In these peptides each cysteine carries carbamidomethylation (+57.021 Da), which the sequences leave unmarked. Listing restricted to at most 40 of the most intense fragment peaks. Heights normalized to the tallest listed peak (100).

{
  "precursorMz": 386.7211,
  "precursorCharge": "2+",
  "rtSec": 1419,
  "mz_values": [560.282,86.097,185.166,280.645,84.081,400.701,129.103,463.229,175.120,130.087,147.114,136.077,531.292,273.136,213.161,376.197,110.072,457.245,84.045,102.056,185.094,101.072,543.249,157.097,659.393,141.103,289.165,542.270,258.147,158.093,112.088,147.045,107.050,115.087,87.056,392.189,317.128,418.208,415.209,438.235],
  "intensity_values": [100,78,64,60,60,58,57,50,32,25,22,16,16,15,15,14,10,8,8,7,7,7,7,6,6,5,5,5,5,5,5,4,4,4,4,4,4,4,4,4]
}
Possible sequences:
1. VLPSSNR | near certain
Formula: C32H57N11O11
Mass error: +4.8 ppm
Intensity explained: 55%
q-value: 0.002
Order taken from the database: V1-L2
Annotated peaks: y1 (175.12) | y2 (289.17) | y3 (376.20) | y4 (463.23) | y5 (560.28) | y5²⁺ (280.65) | b2 (213.16) | y1-NH3 (158.09) | y5-H2O (542.27) | a2 (185.17) | internal PS-CO (157.10) | internal PS (185.09) | immonium L/I (86.10) | immonium N (87.06) | immonium R-NH3 (112.09)

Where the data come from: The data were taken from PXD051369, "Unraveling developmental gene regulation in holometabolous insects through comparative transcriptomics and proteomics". The sample originates from Bombyx mori. The sample: material: whole animal; time: egg, freshly laid (white); stage: egg. Proteolytic enzyme: trypsin. Instrument and fragmentation method: Orbitrap Exploris 480, HCD.